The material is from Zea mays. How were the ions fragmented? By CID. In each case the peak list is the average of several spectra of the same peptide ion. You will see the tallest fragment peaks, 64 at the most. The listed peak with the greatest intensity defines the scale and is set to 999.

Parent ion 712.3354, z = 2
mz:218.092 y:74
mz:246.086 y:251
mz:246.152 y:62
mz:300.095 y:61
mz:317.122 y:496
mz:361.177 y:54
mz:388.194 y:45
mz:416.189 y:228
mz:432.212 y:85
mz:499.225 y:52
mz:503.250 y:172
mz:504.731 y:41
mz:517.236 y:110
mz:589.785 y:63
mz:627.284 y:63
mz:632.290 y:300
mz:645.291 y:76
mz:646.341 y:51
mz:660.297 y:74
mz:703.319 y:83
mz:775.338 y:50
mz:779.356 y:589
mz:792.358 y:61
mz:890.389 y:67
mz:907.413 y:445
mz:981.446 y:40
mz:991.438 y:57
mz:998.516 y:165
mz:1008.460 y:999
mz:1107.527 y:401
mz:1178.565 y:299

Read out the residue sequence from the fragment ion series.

The precursor at m/z 712.3354, charge 2+, has a neutral mass of 1422.656 Da.

In the y series, reading runs from the C-terminus and begins at water plus a proton (19.018):
y2 246.152: +227.134 = maybe A + R, or L/I + N, or Q + V; order not shown
y3 361.177: +115.025 = D
y4 432.212: +71.035 = A
y5 503.250: +71.038 = A
y6 632.290: +129.040 = E
y7 779.356: +147.066 = F
y8 907.413: +128.057 = Q
y9 1008.460: +101.047 = T
y10 1107.527: +99.067 = V
y11 1178.565: +71.038 = A
MH+ exceeds the last y ion by 245.10, corresponding to maybe M + N; order not shown

b ladder, starting at 1.007 for a proton, read from the N-terminus:
b2 246.086: +245.079 = maybe M + N; order not shown
b3 317.122: +71.036 = A
b4 416.189: +99.067 = V
b5 517.236: +101.047 = T
b6 645.291: +128.055 = Q
b7 792.358: +147.067 = F

These singly charged ions give only part of the sequence: [gap 245.079]AVTQFEAAD[gap 227.134].

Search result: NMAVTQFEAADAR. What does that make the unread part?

- NM: calculated 245.083, observed 245.079
- AR: calculated 227.138, observed 227.134
The peptide's calculated mass is 1422.656 Da.

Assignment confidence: 0.99
Fragment ions: 1008.46 is y9, 779.36 is y7, 317.12 is b3, 907.41 is y8, 1107.53 is y10, 632.29 is y6, 1178.57 is y11, 246.09 is b2, 416.19 is b4, 503.25 is y5, 517.24 is b5, 432.21 is y4, 703.32 is precursor-H2O++, 645.29 is b6, 218.09 is a2, 890.39 is y8-NH3, 589.79 is y11++, 627.28 is b6-H2O, 246.15 is y2, 300.10 is b3-NH3, 792.36 is b7, 991.44 is y9-NH3, 361.18 is y3, 499.23 is b5-H2O, 775.34 is b7-NH3, 388.19 is a4, 504.73 is y9++